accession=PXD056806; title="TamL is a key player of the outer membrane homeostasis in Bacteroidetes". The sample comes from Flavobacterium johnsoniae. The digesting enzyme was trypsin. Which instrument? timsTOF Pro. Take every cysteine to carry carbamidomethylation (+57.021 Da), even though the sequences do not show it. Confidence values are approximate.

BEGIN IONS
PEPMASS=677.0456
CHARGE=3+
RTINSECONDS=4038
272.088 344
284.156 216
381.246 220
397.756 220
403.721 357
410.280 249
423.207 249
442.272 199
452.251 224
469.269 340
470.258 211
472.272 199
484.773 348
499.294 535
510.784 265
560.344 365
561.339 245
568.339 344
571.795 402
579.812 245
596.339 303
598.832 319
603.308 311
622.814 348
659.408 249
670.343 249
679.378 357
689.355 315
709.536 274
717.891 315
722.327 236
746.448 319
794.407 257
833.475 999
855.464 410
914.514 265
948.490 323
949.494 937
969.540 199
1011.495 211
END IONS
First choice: ASTPLKAGEIIDSSVLSVNK, good, 90%
Modified residues: none
Molecular formula: C88H153N23O31
Mass error: +2.3 ppm
Explained intensity: 33%
Bonds covered: 8 of 19
From protein: Isocitrate dehydrogenase [NADP] (SAMN05444388_10679, A0A1M5PWD0)
Peak identities:
internal PLKA	410.280
b5-H2O	452.251
b5	470.258
b10 2+	484.773
y5	560.344
internal PLKAGE	596.339
b12 2+	598.832
y6	659.408
y7	746.448
y8	833.475
b9	855.464
y9	948.490